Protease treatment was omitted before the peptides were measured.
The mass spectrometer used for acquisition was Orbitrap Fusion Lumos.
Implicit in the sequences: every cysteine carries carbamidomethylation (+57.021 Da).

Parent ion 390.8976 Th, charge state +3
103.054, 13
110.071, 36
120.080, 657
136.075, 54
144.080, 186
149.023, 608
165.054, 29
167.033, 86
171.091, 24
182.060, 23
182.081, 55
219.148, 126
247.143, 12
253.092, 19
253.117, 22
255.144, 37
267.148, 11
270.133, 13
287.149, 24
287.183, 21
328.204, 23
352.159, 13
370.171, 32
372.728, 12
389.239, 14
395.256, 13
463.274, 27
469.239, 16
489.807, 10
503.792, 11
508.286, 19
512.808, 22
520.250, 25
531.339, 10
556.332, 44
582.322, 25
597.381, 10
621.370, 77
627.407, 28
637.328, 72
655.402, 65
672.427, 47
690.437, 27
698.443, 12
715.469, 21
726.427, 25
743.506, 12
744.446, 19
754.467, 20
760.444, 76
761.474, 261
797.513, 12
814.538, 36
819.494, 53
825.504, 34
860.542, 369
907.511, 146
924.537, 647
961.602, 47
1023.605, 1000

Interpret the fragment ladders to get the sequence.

For precursor m/z 390.8976 and charge 3+: neutral mass 1169.671 Da.

The y ions, taken from the C-terminus, build up from water plus a proton (19.018):
y1 182.081: +163.063 = Y
y2 253.117: +71.036 = A
y4 508.286: +255.169 = tentatively R + V, order unknown
y5 621.370: +113.084 = L/I
y7 924.537: +303.167 = tentatively F + R, order unknown
y8 1023.605: +99.068 = V
Last y -> MH+ (whole peptide): 147.07 = F

Start at 1.007 (a proton) and follow the b series from the N-terminus:
b2 247.143: +246.136 = tentatively F + V, order unknown
b ion 819.494: +572.351 = a stretch of undetermined residues
Delta mass, final b ion to full peptide (MH+ minus water): 333.17 = a stretch of undetermined residues

The complement of y 508.286 lies 156.09 from b 819.494: R
The complement of y 253.117 lies 99.07 from b 819.494: V

The steps fix FV<303.167>LRVAY, where a mass stands for residues that they leave open. I and L are not distinguished.

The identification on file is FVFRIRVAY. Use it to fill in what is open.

The gap of 303.167 is FR, calculated 303.170.
Whole peptide: calculated 1169.671 Da, measured 1169.671.

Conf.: very strong
Peak annotations: imm F 120.080 | imm Y 136.075 | y1+ 182.081 | a2+ 219.148 | b2+ 247.143 | y2+ 253.117 | b4-NH3++ 267.148 | y6++ 389.239 | y8-NH3++ 503.792 | y4+ 508.286 | y5+ 621.370 | y6-NH3+ 760.444 | b6+ 819.494 | y7-NH3+ 907.511 | y7+ 924.537 | y8+ 1023.605